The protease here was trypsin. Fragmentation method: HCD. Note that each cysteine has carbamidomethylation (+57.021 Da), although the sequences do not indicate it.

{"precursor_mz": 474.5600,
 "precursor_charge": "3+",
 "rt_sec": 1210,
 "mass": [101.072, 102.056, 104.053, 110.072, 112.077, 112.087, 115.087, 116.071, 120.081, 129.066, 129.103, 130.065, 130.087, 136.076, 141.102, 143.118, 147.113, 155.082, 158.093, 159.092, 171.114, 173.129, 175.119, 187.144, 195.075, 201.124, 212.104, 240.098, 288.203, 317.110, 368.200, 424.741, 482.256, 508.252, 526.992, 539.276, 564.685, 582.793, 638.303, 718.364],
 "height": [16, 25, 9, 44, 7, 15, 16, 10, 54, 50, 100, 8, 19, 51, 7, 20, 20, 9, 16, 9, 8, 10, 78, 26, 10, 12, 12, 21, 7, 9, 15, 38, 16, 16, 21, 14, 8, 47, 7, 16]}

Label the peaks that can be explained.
{"175.119": "y1", "120.081": "imm(F)", "582.793": "y10(2+)", "424.741": "y7(2+)", "102.056": "a1", "240.098": "b2-H2O", "101.072": "imm(Q)", "482.256": "y8(2+)", "158.093": "y1-NH3", "508.252": "y4", "718.364": "y6-NH3", "112.087": "imm(R-NH3)", "368.200": "y6(2+)", "539.276": "y9(2+)", "317.110": "int. SND", "638.303": "y11-NH3(2+)"}

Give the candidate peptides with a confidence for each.
EQSNDIARGFER (good, 90%)

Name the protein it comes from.
Chromobox protein homolog 5 (CBX5, P45973), residues 108 to 119.